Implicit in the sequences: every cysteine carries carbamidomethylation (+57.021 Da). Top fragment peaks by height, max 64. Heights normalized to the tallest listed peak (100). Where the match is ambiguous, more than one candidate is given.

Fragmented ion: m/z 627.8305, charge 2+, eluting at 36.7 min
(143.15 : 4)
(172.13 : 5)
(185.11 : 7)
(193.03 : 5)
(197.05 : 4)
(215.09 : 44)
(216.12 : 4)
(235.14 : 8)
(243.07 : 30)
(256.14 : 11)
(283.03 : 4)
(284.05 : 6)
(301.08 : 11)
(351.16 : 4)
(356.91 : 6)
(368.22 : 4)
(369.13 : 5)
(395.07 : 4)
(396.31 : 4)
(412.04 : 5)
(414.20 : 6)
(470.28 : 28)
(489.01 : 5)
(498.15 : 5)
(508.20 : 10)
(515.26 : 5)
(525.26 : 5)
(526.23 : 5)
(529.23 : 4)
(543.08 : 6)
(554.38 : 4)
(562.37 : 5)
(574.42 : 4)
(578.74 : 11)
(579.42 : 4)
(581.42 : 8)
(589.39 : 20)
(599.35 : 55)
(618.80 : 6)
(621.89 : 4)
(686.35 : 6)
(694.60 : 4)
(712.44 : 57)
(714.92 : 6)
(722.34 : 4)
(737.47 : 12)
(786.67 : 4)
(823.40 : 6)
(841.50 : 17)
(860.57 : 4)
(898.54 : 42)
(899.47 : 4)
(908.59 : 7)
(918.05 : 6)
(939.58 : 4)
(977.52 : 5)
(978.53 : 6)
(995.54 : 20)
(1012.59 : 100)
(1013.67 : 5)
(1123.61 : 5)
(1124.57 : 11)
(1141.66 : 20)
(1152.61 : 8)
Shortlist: {"LENGEIETIAR[Label:13C(6)15N(4)]": 0.99}
Modifications: a heavy SILAC label on R11
Formula: C46[13C]6H89N11[15N]4O20
Calculated mass: 1253.6491 Da
Precursor error: -2.1 ppm
Share of listed intensity explained: 69%
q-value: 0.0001
Measured neutral mass: 1253.646 Da
Order not shown by the fragments: none
Ions assigned: 185.11 (y1) | 215.09 (a2) | 243.07 (b2) | 256.14 (y2) | 351.16 (y3-H2O) | 356.91 (y6++) | 369.13 (y3) | 414.20 (b4) | 470.28 (y4) | 515.26 (a5) | 525.26 (b5-H2O) | 581.42 (y5-H2O) | 599.35 (y5) | 618.80 (prec-H2O++) | 712.44 (y6) | 823.40 (y7-H2O) | 841.50 (y7) | 898.54 (y8) | 899.47 (y8 M+1) | 995.54 (y9-NH3) | 1012.59 (y9) | 1013.67 (y9 M+1) | 1123.61 (y10-H2O) | 1124.57 (y10-NH3) | 1141.66 (y10)

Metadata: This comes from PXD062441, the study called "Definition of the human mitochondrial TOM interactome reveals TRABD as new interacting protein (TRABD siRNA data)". Source species: Homo sapiens. The proteins underwent trypsin digestion. MS/MS on Orbitrap Ascend, fragmentation by HCD. Expect fragment mass errors of up to 0.5 m/z.